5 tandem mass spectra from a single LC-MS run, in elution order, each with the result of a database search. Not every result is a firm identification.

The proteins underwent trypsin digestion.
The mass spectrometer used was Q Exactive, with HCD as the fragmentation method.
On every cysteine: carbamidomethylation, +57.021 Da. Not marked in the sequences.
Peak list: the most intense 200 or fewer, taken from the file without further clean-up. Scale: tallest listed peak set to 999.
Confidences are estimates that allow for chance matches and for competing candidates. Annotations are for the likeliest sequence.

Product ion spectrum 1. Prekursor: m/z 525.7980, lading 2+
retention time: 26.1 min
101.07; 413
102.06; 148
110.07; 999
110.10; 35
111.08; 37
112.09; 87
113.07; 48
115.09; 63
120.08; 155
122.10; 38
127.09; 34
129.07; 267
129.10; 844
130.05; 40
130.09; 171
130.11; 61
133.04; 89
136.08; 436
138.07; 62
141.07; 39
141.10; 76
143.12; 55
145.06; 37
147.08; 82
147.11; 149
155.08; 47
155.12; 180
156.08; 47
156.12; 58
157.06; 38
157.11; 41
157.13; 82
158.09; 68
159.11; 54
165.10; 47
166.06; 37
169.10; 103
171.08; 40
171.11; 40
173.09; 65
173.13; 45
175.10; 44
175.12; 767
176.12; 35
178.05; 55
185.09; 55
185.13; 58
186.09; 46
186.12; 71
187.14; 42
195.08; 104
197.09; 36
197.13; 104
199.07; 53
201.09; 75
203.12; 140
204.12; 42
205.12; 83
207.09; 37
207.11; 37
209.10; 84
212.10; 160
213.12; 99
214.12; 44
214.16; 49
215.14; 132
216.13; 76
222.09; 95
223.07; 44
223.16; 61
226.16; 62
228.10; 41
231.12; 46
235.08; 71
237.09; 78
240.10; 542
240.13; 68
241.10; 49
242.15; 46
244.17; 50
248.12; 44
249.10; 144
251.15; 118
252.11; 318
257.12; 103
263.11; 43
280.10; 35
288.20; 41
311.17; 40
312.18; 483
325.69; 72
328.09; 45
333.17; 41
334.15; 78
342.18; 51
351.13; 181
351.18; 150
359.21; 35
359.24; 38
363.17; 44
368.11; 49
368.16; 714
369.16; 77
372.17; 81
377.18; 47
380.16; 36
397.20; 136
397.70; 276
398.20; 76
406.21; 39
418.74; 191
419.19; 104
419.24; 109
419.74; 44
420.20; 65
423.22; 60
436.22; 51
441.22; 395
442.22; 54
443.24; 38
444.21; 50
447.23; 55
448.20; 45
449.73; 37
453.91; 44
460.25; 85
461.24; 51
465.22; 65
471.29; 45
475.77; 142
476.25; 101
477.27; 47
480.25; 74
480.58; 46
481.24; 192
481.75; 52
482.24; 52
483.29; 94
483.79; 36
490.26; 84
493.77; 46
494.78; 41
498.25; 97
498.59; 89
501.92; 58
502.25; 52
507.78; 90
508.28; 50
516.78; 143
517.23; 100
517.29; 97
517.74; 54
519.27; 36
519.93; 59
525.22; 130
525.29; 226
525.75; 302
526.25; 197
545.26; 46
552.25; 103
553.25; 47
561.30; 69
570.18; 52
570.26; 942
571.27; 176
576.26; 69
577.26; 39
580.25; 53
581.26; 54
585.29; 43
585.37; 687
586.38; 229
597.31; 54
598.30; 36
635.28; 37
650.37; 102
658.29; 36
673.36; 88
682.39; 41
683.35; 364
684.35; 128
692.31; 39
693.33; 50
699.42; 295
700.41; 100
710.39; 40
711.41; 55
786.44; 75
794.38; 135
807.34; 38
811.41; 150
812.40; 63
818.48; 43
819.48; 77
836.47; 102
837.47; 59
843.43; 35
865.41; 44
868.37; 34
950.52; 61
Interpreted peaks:
* 175.12 = y1
* 288.20 = y2
* 585.37 = y5
* 699.42 = y6
* 836.47 = y7
* 418.74 = y7 2+
* 950.52 = y8
* 475.77 = y8 2+
* 214.12 = b2
* 351.18 = b3
* 465.22 = b4
* 157.11 = y1-H2O
* 158.09 = y1-NH3
* 471.29 = y4-NH3
* 682.39 = y6-NH3
* 197.09 = b2-NH3
* 334.15 = b3-NH3
* 448.20 = b4-NH3
* 186.12 = a2
* 311.17 = NPV internal
* 110.07 = immonium H
* 112.09 = immonium R-NH3
* 111.08 = immonium H M+1
* 176.12 = y1 M+1
* 419.24 = y7 2+ M+1
* 586.38 = y5 M+1
* 837.47 = y7 M+1
Best candidate: VNHNPVTLR via the M+1 peak (confident, 98%)
Molecular formula: C45H76N16O13; Explained intensity: 21%; Cleavages seen: 6 of 8; Measured neutral mass: 1049.581 Da (M+1 peak)

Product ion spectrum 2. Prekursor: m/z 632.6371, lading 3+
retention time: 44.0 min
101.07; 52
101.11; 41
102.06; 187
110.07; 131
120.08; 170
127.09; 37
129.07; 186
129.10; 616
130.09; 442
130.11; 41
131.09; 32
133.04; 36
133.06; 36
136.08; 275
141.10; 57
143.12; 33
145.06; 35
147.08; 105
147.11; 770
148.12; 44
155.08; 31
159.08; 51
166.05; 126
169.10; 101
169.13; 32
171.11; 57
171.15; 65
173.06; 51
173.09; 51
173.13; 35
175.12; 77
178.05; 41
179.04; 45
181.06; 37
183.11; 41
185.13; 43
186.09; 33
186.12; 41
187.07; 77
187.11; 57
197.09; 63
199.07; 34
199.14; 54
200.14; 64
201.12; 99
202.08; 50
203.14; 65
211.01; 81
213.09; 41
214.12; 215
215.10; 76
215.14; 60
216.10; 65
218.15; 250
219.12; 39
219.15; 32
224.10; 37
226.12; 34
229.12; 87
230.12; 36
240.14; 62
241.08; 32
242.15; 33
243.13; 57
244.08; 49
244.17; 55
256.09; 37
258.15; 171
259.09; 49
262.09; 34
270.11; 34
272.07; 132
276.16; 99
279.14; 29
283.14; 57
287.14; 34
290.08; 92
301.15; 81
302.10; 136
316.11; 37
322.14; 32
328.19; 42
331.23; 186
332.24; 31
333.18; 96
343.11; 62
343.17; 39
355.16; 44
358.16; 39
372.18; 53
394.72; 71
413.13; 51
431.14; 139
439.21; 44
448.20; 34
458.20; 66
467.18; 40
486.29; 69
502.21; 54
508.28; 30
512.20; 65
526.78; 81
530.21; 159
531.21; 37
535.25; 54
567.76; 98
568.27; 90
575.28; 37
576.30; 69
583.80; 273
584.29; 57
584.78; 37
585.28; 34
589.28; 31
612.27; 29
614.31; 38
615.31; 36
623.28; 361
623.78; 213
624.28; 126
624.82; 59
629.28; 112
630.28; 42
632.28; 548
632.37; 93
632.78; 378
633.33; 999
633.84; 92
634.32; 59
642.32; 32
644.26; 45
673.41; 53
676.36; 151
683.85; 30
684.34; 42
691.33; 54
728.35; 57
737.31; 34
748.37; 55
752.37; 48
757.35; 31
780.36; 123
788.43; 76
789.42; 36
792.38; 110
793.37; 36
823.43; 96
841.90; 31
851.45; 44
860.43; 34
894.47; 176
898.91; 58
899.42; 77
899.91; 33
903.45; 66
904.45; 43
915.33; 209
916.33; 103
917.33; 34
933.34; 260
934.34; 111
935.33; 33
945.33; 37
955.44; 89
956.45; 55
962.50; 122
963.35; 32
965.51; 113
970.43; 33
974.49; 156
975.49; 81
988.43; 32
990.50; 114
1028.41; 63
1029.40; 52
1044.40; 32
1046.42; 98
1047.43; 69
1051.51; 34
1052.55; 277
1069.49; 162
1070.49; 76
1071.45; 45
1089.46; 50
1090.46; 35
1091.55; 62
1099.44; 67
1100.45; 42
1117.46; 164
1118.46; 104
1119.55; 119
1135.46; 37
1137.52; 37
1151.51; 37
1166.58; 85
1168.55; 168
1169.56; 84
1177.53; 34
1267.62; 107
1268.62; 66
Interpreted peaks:
* 147.11 = y1
* 276.16 = y2
* 333.18 = y3
* 448.20 = y4
* 576.30 = y5
* 691.33 = y6
* 792.38 = y7
* 955.44 = y8
* 1069.49 = y9
* 535.25 = y9 2+
* 1168.55 = y10
* 584.78 = y10 2+
* 1267.62 = y11
* 634.32 = y11 2+
* 683.85 = y12 2+
* 748.37 = y13 2+
* 898.91 = y16 2+
* 215.10 = b2
* 530.21 = b5
* 629.28 = b6
* 728.35 = b7
* 129.10 = y1-H2O
* 130.09 = y1-NH3
* 258.15 = y2-H2O
* 1151.51 = y10-NH3
* 197.09 = b2-H2O
* 512.20 = b5-H2O
* 187.11 = a2
* 301.15 = KDG internal
* 302.10 = N[+0.9840]GE internal
* 316.11 = GEE internal
* 328.19 = EVV internal
* 358.16 = EEV internal
* 431.14 = N[+0.9840]GEE internal
* 101.11 = immonium K
* 102.06 = immonium E
* 136.08 = immonium Y
* 130.11 = y1-H2O M+1
* 131.09 = y1-NH3 M+1
* 148.12 = y1 M+1
* 531.21 = b5 M+1
* 585.28 = y10 2+ M+1
* 630.28 = b6 M+1
* 684.34 = y12 2+ M+1
* 793.37 = y7 M+1
* 899.42 = y16 2+ M+1
* 956.45 = y8 M+1
* 1070.49 = y9 M+1
* 1169.56 = y10 M+1
* 1268.62 = y11 M+1
Best candidate: VN[+0.9840]GEEVVVNYTDKDGEK (likely, 80%)
Measured neutral mass: 1894.889 Da

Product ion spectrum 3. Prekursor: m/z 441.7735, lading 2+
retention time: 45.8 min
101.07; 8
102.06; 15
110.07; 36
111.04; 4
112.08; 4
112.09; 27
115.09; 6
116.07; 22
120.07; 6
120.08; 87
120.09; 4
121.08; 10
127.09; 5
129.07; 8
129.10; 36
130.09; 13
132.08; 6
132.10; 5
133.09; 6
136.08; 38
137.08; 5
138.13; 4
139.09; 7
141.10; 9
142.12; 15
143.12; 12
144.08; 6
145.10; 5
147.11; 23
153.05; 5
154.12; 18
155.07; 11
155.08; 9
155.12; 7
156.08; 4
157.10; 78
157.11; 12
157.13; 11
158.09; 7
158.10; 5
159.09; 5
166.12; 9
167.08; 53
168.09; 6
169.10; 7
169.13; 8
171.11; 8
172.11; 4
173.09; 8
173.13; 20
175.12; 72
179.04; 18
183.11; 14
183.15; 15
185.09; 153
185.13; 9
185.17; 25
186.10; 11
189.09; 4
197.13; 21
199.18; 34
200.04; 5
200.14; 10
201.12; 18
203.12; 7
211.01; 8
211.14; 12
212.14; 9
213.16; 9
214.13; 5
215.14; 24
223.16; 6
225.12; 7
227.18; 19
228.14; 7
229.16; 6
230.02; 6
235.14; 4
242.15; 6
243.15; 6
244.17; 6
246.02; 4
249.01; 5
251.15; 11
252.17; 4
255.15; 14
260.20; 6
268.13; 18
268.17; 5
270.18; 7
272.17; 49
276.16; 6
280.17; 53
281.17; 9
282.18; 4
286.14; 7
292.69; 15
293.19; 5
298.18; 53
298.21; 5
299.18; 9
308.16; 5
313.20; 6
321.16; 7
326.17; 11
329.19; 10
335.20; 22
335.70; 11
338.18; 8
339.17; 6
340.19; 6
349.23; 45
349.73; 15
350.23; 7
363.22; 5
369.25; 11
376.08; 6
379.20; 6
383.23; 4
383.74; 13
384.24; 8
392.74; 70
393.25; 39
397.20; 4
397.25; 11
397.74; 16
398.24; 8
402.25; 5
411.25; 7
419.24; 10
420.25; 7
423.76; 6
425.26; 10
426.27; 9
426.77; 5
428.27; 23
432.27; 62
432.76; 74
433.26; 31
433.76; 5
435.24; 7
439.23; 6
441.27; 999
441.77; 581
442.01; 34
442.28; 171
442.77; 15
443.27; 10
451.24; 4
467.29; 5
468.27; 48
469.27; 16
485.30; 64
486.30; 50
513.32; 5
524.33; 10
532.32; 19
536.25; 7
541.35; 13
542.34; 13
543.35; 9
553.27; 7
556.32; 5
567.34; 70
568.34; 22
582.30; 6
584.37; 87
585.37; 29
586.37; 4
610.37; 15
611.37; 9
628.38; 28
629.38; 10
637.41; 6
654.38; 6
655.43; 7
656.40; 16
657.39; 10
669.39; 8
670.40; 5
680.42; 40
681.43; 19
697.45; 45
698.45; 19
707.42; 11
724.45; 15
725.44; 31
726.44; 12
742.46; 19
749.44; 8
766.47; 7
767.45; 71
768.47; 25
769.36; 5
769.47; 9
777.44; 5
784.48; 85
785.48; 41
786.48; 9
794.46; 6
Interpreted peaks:
* 175.12 = y1
* 272.17 = y2
* 419.24 = y3
* 532.32 = y4
* 669.39 = y5
* 335.20 = y5 2+
* 213.16 = b2
* 610.37 = b5
* 707.42 = b6
* 157.11 = y1-H2O
* 158.09 = y1-NH3
* 255.15 = y2-NH3
* 383.23 = y6-NH3 2+
* 185.17 = a2
* 432.27 = prec-H2O 2+
* 432.76 = prec-NH3 2+
* 441.27 = prec 2+
* 110.07 = immonium H
* 112.09 = immonium R-NH3
* 120.08 = immonium F
* 121.08 = immonium F M+1
* 335.70 = y5 2+ M+1
* 433.26 = prec-NH3 2+ M+1
* 433.76 = prec-NH3 2+ M+2
* 441.77 = prec 2+ M+1
* 442.28 = prec 2+ M+2
* 442.77 = prec 2+ M+3
* 611.37 = b5 M+1
* 670.40 = y5 M+1
Best candidate: VLHLFPR via the M+1 peak (likely, 65%); PVEKRPR via the M+1 peak (unlikely, 15%)
More than one sequence is compatible with the scan.
Measured neutral mass: 881.532 Da (M+1 peak)

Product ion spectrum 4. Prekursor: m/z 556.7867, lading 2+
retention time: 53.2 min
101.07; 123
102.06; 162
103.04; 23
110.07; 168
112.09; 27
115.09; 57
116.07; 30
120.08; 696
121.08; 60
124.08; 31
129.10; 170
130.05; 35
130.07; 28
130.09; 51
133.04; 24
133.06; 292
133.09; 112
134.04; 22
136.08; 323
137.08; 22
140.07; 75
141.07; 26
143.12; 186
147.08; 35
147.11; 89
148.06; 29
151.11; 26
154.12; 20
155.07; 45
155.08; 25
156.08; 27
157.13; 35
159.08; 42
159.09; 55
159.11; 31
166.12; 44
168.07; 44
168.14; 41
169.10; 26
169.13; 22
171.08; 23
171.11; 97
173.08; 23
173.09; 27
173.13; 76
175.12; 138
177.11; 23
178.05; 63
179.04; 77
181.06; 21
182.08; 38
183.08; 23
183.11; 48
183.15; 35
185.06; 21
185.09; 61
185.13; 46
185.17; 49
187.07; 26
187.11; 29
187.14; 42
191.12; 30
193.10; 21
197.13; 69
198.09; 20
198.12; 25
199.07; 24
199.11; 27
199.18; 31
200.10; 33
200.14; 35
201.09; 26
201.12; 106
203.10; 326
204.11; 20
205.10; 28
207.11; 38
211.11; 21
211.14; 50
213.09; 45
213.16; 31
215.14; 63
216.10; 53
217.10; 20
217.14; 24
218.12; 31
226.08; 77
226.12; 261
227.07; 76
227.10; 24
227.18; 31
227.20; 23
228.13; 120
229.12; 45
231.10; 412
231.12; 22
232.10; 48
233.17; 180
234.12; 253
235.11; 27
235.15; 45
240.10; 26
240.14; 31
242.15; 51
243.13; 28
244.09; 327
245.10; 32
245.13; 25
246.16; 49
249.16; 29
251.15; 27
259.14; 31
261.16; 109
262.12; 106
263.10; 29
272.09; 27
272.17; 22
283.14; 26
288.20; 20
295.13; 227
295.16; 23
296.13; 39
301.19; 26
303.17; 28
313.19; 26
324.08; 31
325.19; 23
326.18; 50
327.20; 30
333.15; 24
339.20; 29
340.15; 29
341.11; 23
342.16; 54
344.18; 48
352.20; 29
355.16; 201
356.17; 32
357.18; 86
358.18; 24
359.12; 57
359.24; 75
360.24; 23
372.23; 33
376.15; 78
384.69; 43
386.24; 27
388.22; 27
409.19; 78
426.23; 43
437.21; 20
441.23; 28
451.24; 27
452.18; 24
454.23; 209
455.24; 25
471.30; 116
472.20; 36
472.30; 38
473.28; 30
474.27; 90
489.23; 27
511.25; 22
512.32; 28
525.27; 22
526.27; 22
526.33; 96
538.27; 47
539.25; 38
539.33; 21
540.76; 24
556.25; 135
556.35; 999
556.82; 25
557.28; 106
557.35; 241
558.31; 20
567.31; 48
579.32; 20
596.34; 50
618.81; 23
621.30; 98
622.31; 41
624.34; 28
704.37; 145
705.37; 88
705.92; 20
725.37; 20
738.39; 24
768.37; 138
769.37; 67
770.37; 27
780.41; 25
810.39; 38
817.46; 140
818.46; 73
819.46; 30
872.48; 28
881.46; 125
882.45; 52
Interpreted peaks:
* 175.12 = y1
* 246.16 = y2
* 359.24 = y3
* 474.27 = y4
* 621.30 = y5
* 768.37 = y6
* 384.69 = y6 2+
* 881.46 = y7
* 441.23 = y7 2+
* 231.10 = b2
* 344.18 = b3
* 704.37 = y6-CH4SO
* 817.46 = y7-CH4SO
* 213.09 = b2-H2O
* 203.10 = a2
* 102.06 = immonium E
* 112.09 = immonium R-NH3
* 120.08 = immonium F
* 121.08 = immonium F M+1
* 204.11 = a2 M+1
* 232.10 = b2 M+1
* 360.24 = y3 M+1
* 622.31 = y5 M+1
* 705.37 = y6-CH4SO M+1
* 769.37 = y6 M+1
* 770.37 = y6 M+2
* 818.46 = y7-CH4SO M+1
* 819.46 = y7-CH4SO M+2
* 882.45 = y7 M+1
Best candidate: TELFM[+15.9949]DIAR via the M+1 peak (probable, 90%)
Molecular formula: C48H78N12O16S; Explained intensity: 24%; Cleavages seen: 7 of 8; Measured neutral mass: 1111.559 Da (M+1 peak)

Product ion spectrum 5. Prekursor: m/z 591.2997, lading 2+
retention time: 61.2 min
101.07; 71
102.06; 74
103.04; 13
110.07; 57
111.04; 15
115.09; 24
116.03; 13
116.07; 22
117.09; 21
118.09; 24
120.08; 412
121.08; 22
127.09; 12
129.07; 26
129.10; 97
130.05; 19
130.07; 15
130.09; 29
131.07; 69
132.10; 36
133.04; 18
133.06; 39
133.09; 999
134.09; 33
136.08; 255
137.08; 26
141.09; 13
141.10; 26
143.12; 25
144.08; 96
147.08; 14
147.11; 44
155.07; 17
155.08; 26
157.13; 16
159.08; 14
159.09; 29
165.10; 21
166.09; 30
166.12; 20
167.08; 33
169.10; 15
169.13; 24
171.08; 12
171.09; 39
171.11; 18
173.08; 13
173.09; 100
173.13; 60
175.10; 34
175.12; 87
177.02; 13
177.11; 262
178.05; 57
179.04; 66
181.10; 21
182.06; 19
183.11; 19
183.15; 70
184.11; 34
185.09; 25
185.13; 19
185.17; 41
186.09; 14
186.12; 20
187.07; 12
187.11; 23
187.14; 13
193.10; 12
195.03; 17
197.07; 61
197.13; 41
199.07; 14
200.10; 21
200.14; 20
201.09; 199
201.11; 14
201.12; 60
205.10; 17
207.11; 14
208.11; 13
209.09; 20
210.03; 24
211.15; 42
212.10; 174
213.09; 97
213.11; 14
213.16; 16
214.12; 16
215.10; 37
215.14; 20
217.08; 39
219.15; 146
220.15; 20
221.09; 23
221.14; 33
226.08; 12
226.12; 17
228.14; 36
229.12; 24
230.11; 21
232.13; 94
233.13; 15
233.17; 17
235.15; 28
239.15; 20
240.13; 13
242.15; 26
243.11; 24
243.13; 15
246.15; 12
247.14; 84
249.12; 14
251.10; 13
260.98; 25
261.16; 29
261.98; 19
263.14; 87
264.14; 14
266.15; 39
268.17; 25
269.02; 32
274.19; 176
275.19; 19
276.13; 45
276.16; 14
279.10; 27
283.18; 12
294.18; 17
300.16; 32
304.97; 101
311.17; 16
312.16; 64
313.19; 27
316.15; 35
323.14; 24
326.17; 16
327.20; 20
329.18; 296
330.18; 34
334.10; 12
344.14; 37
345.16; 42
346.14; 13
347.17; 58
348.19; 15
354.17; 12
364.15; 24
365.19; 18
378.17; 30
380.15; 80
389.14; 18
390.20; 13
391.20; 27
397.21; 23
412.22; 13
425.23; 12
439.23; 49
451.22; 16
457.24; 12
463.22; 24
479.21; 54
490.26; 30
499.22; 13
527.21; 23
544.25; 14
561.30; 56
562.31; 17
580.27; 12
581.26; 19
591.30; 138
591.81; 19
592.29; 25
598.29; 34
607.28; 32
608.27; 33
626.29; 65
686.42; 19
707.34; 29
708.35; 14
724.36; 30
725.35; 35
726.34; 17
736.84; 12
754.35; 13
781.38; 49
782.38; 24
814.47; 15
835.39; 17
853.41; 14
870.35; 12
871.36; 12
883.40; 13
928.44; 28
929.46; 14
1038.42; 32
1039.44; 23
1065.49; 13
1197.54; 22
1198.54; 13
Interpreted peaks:
* 118.09 = y1
* 232.13 = y2
* 329.18 = y3
* 457.24 = y4
* 247.14 = b2
* 348.19 = b3
* 463.22 = b4
* 626.29 = b5
* 725.35 = b6
* 853.41 = b7
* 214.12 = y2-H2O
* 215.10 = y2-NH3
* 311.17 = y3-H2O
* 312.16 = y3-NH3
* 439.23 = y4-H2O
* 1065.49 = y9-NH3
* 608.27 = b5-H2O
* 707.34 = b6-H2O
* 219.15 = a2
* 598.29 = a5
* 591.30 = prec 2+
* 346.14 = FTD-H2O internal
* 364.15 = FTD internal
* 378.17 = DYV internal
* 380.15 = TDY internal
* 391.20 = YVQ internal
* 479.21 = TDYV internal
* 527.21 = FTDY internal
* 101.07 = immonium Q
* 120.08 = immonium F
* 136.08 = immonium Y
* 121.08 = immonium F M+1
* 137.08 = immonium Y M+1
* 220.15 = a2 M+1
* 233.13 = y2 M+1
* 330.18 = y3 M+1
* 708.35 = b6-H2O M+1
Best candidate: VFTDYVQPNV (probable, 95%)
Molecular formula: C55H80N12O17; Explained intensity: 28%; Cleavages seen: 8 of 9; Measured neutral mass: 1180.585 Da